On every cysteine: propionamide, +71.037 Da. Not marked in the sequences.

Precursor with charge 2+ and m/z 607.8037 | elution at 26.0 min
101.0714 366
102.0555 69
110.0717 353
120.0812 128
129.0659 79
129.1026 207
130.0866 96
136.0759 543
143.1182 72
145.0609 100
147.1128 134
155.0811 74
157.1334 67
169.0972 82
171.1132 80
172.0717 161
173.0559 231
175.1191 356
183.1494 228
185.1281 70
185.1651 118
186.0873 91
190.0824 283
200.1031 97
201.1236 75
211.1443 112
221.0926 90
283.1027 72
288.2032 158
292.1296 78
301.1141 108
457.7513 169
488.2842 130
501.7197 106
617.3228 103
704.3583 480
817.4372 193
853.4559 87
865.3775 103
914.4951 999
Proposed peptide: DGQPLSEAEIR, confident
Elemental formula: C50H83N15O20
Theoretical neutral mass: 1213.5939 Da
Precursor mass error: -0.8 ppm
Matched intensity: 57%
Bonds covered: 8 of 10
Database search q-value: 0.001
Observed mass: 1213.593 Da
Residues the ladder does not order: D1-G2, A8-E9
Fragment annotation:
m/z 101.07: Imm-Q
m/z 102.06: Imm-E
m/z 145.06: a2
m/z 173.06: b2
m/z 175.12: y1
m/z 183.15: PL-28 internal
m/z 186.09: GQ internal
m/z 201.12: LS internal
m/z 211.14: PL internal
m/z 283.10: b3-18
m/z 288.20: y2
m/z 301.11: b3
m/z 457.75: y8^2
m/z 488.28: y4
m/z 617.32: y5
m/z 704.36: y6
m/z 817.44: y7
m/z 914.50: y8

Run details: The peptides come from proteins digested with trypsin. The mass spectrometer used for acquisition was Q Exactive.